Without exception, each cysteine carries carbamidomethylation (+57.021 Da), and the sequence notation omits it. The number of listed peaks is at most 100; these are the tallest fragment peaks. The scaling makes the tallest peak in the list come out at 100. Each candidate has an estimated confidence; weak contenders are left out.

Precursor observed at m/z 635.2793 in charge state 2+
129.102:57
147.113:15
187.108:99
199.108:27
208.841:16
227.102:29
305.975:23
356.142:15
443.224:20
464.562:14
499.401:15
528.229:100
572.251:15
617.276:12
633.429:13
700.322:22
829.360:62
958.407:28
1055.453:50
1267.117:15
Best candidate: DVPEEQEHMR
Conf.: firm, 99%
Error: -1.2 ppm | Intensity explained: 72% | Cleavages seen: 6 of 9 | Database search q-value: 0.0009 | Protein's organism: Homo sapiens | Residues the ladder does not order: D1-V2, H8-R10
Fragment ions: 443.224 y3 +HMR; 572.251 y4 +E; 700.322 y5 +Q; 829.360 y6 +E; 958.407 y7 +E; 1055.453 y8 +P; 528.229 y8(2+); 187.108 a2; 199.108 internal PE-28; 227.102 internal PE; 356.142 internal PEE

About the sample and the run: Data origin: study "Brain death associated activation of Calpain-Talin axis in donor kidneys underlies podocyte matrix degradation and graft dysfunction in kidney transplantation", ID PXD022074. The sample comes from Homo sapiens. Experimental condition: run type: fraction series; material: kidney cortex biopsy, pooled; fraction: gel slice 16. Digestion protease: trypsin. The instrument in this experiment was Q Exactive HF.